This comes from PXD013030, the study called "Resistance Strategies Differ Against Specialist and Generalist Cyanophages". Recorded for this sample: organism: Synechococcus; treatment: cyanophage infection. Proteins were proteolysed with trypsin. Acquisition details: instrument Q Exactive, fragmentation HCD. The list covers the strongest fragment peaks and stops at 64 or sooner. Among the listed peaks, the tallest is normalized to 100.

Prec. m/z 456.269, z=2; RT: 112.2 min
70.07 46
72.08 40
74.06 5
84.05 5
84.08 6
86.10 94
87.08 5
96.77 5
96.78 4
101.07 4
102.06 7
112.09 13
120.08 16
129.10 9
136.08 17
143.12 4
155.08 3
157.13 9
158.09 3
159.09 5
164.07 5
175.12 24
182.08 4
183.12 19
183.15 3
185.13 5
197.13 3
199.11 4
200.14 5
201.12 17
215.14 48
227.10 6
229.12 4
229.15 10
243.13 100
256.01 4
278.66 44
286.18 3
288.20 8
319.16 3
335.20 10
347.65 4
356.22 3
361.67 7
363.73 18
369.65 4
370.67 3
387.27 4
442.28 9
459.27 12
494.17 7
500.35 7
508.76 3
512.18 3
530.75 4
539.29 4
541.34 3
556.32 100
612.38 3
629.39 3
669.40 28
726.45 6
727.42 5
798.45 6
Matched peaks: 556.32 [y5] | 243.13 [b2] | 86.10 [L/I immonium] | 215.14 [a2] | 70.07 [P immonium] | 278.66 [y5 2+] | 72.08 [V immonium] | 669.40 [y6] | 175.12 [y1] | 112.09 [R-NH3 immonium] | 459.27 [y4] | 335.20 [y6 2+] | 102.06 [E immonium] | 798.45 [y7] | 84.05 [E-H2O immonium] | 101.07 [Q immonium] | 539.29 [y5-NH3] | 155.08 [int PG] | 158.09 [y1-NH3] | 356.22 [b3]
Best hit: LELPGVQR 98%
Modified residues: none
Calculated mass: 910.5236 Da
Explained intensity: 68%
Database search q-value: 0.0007
Observed mass: 910.523 Da
Residues the ladder does not order: G5-Q7